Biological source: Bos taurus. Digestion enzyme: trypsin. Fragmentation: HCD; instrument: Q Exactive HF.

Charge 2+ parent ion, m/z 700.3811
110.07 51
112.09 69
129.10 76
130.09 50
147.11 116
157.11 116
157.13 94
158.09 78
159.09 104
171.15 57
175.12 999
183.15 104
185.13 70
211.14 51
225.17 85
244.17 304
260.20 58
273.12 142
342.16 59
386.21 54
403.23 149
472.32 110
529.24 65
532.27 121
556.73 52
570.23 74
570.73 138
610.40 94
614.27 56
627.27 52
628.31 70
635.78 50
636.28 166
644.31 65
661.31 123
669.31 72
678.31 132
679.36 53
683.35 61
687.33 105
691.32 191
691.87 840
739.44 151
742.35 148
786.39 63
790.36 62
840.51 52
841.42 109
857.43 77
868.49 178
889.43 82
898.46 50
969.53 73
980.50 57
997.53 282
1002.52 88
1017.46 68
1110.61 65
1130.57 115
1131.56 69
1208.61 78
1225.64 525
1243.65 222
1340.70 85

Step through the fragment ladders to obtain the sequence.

With a charge of 2+, the precursor at m/z 700.3811 amounts to 1398.748 Da as a neutral molecule.

From the C-terminus, the y series, with water plus one proton (19.018) as its origin:
y1 175.12: +156.10 = R
y3 403.23: +228.11 = possibly D + L/I, or E + V, or M + P (order not shown)
y4 532.27: +129.04 = E
y5 661.31: +129.04 = E
y6 790.36: +129.05 = E
y7 889.43: +99.07 = V
y8 1002.52: +113.09 = L/I
y9 1130.57: +128.05 = Q
y10 1243.65: +113.08 = L/I
Remaining mass between the last y ion and MH+: 156.10 = R

b fragments, read from the N-terminus, starting with one proton (1.007):
b(n) 610.40: +609.39 = residues not identified by this step
b(n) 739.44: +129.04 = E
b(n) 868.49: +129.05 = E
b(n) 997.53: +129.04 = E
b(n) 1110.61: +113.08 = L/I
b(n) 1225.64: +115.03 = D
From the last b ion to the whole peptide (MH+ - H2O): 156.10 = R

The matched peptide reads RIQLVEEELDR and has a calculated mass of 1398.747 Da. The mass differences alone cannot distinguish L from I.

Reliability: 99%
Ion assignments:
- 112.09: immonium R-17
- 157.11: y1-18
- 158.09: y1-17
- 175.12: y1
- 273.12: y2-17
- 386.21: y3-17
- 403.23: y3
- 532.27: y4
- 610.40: b5
- 661.31: y5
- 691.87: precursor-17(2+)
- 739.44: b6
- 790.36: y6
- 868.49: b7
- 889.43: y7
- 969.53: a8
- 980.50: b8-17
- 997.53: b8
- 1002.52: y8
- 1110.61: b9
- 1130.57: y9
- 1208.61: b10-17
- 1225.64: b10
- 1243.65: y10